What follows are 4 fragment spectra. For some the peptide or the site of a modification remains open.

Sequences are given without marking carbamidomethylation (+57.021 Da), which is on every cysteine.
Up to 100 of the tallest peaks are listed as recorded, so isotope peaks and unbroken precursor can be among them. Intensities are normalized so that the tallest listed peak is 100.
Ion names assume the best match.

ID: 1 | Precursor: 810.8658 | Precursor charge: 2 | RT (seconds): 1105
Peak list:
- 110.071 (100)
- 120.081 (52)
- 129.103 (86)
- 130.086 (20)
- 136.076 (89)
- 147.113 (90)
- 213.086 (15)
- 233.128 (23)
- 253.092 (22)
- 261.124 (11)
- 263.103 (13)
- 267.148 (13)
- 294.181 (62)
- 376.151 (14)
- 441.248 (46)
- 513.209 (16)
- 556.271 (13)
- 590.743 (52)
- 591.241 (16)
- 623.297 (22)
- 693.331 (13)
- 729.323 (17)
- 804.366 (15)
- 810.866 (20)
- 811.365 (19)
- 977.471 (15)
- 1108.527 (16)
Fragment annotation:
| m/z | ion |
|---|---|
| 147.113 | y1 |
| 294.181 | y2 |
| 441.248 | y3 |
| 556.271 | y4 |
| 693.331 | y5 |
| 977.471 | y7 |
| 1108.527 | y8 |
| 623.297 | y9++ |
| 729.323 | y11++ |
| 261.124 | b2 |
| 376.151 | b3 |
| 513.209 | b4 |
| 590.743 | b9++ |
| 129.103 | y1-H2O |
| 130.086 | y1-NH3 |
| 804.366 | y6-NH3 |
| 233.128 | a2 |
| 810.866 | prec++ |
| 213.086 | int(PD) |
| 253.092 | int(DH) |
| 263.103 | int(DF) |
| 110.071 | Imm-H |
| 120.081 | Imm-F |
| 136.076 | Imm-Y |
| 591.241 | b9++ isotope |
| 811.365 | prec++ isotope |
Assignment: YPDHMK[Formyl]QHDFFK
Match probability: 90%
Could also be: none found

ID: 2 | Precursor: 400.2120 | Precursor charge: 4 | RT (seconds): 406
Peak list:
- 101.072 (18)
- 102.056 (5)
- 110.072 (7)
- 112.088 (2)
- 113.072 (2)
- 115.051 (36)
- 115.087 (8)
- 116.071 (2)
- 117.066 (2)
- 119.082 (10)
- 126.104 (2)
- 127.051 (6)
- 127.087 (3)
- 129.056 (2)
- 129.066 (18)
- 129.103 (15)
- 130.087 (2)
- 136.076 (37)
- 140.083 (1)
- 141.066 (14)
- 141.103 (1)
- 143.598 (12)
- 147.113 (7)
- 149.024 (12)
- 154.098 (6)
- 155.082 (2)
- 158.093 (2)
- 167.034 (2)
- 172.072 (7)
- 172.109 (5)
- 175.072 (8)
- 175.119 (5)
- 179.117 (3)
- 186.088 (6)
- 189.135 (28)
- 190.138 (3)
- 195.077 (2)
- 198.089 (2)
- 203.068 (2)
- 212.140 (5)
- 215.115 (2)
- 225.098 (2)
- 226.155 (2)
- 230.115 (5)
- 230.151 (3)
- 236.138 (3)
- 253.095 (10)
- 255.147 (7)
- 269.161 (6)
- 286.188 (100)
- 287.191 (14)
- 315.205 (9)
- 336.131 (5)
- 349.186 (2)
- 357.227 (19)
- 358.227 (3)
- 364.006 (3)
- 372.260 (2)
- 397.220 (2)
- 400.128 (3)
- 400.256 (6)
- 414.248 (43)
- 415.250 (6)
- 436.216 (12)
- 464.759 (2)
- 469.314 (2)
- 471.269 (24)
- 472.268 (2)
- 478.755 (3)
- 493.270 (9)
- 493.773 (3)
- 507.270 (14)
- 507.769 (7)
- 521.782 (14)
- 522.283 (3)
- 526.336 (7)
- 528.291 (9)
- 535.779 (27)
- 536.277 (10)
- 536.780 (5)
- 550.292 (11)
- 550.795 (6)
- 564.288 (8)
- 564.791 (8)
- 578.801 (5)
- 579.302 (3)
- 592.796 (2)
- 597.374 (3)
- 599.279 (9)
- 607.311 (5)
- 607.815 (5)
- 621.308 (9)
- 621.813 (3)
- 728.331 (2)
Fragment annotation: none
Assignment: unidentified

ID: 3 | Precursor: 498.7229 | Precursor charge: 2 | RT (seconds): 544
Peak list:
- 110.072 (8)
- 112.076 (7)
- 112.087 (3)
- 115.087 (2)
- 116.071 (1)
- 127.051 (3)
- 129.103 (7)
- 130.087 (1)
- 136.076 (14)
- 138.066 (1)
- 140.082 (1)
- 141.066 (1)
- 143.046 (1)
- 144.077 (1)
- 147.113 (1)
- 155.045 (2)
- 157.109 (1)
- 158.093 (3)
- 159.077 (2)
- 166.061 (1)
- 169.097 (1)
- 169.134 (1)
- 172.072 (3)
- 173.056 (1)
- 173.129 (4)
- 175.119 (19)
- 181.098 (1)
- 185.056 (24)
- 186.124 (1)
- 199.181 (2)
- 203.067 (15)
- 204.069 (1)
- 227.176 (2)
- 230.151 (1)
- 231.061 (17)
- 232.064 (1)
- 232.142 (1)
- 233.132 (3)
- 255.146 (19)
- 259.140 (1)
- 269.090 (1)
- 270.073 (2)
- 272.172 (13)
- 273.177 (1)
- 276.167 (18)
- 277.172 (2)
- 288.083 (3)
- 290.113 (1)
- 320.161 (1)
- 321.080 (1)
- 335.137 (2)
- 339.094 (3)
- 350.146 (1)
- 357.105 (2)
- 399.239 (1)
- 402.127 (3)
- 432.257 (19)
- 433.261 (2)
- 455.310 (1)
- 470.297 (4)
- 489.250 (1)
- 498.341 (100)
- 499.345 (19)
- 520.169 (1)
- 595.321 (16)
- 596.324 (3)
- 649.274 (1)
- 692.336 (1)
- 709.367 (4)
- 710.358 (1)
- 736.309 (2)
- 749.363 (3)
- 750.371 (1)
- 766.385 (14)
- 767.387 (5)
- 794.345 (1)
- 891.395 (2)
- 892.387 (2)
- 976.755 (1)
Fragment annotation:
| m/z | ion |
|---|---|
| 175.119 | y1 |
| 276.167 | y2 |
| 432.257 | y3 |
| 595.321 | y4 |
| 709.367 | y5 |
| 766.385 | y6 |
| 231.061 | b2 |
| 288.083 | b3 |
| 402.127 | b4 |
| 157.109 | y1-H2O |
| 158.093 | y1-NH3 |
| 259.140 | y2-NH3 |
| 692.336 | y5-NH3 |
| 749.363 | y6-NH3 |
| 270.073 | b3-H2O |
| 203.067 | a2 |
| 144.077 | int(GN-CO) |
| 172.072 | int(GN) |
| 173.056 | int(DG) |
| 320.161 | int(YK[Formyl]) |
| 335.137 | int(GNY) |
| 112.087 | Imm-R-NH3 |
| 136.076 | Imm-Y |
| 204.069 | a2 isotope |
| 232.064 | b2 isotope |
| 277.172 | y2 isotope |
| 433.261 | y3 isotope |
| 596.324 | y4 isotope |
| 750.371 | y6-NH3 isotope |
| 767.387 | y6 isotope |
Assignment: DDGNYK[Formyl]TR
Match probability: 90%
Could also be: none found

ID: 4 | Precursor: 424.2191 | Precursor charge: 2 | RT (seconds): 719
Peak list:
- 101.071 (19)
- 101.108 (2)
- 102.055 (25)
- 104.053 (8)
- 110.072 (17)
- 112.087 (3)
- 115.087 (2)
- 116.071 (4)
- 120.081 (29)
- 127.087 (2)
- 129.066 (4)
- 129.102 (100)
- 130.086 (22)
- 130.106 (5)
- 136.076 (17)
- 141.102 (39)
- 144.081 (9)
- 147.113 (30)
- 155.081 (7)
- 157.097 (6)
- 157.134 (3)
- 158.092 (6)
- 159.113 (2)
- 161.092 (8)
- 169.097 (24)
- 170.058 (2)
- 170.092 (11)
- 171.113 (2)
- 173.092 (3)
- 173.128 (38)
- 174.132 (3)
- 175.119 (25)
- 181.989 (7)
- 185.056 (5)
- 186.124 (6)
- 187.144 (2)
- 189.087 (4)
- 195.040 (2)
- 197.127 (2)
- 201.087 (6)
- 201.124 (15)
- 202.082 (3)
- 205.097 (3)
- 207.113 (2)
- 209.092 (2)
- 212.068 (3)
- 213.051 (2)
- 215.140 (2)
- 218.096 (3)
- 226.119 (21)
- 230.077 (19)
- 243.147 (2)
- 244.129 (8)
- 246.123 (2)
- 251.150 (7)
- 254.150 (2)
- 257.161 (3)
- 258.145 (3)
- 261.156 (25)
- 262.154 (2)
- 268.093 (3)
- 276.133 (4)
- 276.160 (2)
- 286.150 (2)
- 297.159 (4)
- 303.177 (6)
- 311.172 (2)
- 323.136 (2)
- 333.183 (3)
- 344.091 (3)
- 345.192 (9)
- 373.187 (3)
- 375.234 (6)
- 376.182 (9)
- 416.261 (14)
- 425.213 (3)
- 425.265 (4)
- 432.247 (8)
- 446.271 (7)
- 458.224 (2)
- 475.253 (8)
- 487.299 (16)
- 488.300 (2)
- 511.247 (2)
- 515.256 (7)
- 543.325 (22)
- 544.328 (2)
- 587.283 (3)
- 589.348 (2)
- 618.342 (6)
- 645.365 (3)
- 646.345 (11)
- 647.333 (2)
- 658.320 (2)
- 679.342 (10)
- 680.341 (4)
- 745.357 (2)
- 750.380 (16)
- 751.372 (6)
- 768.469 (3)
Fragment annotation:
| m/z | ion |
|---|---|
| 147.113 | y1 |
| 261.156 | y2 |
| 376.182 | y3 |
| 475.253 | y4 |
| 679.342 | y6 |
| 750.380 | y7 |
| 169.097 | b2 |
| 226.119 | b3 |
| 373.187 | b4 |
| 587.283 | b6 |
| 129.102 | y1-H2O |
| 130.086 | y1-NH3 |
| 243.147 | y2-H2O |
| 244.129 | y2-NH3 |
| 458.224 | y4-NH3 |
| 141.102 | a2 |
| 345.192 | a4 |
| 276.133 | int(AGF) |
| 101.108 | Imm-K |
| 120.081 | Imm-F |
| 130.106 | y1-H2O isotope |
| 680.341 | y6 isotope |
Assignment: PAGFVDNK
Match probability: 99%
Could also be: none found

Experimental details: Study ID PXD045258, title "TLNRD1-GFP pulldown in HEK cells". The sample under study is from Homo sapiens. Conditions of this sample: strain: HEK293T; material: cell lysate; genotype: transient expression of GFP; treatment: GFP bait (control); medium: DMEM with 10% fetal bovine serum; extract: GFP-Trap pulldown. Proteins were digested with trypsin. Peptides were fragmented with HCD and the spectra were recorded on Orbitrap Fusion Lumos.